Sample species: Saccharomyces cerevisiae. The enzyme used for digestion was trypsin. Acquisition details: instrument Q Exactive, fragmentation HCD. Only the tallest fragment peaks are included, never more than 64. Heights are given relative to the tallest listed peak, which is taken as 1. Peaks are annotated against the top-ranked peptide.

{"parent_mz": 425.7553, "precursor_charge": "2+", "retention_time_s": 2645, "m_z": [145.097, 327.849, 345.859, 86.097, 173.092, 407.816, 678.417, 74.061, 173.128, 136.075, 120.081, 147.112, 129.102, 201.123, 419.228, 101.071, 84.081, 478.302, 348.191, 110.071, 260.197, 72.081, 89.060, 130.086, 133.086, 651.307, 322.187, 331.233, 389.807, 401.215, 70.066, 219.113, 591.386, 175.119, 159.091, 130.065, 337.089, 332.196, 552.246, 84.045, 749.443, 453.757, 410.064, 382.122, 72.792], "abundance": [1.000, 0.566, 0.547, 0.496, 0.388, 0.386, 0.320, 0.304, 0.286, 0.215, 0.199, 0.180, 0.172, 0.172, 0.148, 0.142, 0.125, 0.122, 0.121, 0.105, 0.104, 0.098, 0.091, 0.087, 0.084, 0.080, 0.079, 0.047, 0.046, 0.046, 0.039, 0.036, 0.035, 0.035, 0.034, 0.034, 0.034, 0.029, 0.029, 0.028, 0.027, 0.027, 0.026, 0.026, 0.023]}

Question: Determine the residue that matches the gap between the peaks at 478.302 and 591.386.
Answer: That is a gap of 113.084, so it matches leucine or isoleucine (L/I) (residue mass 113.084).

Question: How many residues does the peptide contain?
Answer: It contains 8 residues.

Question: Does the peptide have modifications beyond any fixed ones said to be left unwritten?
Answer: No, none.

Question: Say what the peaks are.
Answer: [(74.061, "a1"), (84.081, "Imm-K-17"), (86.097, "Imm-L/I"), (120.081, "Imm-F"), (129.102, "y1-18"), (130.086, "y1-17"), (145.097, "a2"), (147.112, "y1"), (173.092, "b2"), (173.128, "int SI-28"), (201.123, "int SI"), (219.113, "int FA"), (260.197, "y2"), (331.233, "y3"), (332.196, "int IFA"), (348.191, "int SIF"), (419.228, "int ASIF"), (478.302, "y4"), (591.386, "y5"), (678.417, "y6")]

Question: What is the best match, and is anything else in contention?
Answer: TASIFALK
Reliability: confident, 99%

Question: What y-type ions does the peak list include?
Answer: y1, y2, y3, y4, y5 and y6.

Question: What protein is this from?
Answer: Target of rapamycin complex 1 subunit KOG1 (KOG1, P38873), residues 799 to 806.

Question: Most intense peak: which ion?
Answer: m/z 145.097 is labelled a2, which refers to the first 2 residues (TA), charge 1+, minus CO.

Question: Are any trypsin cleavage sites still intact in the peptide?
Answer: None were missed.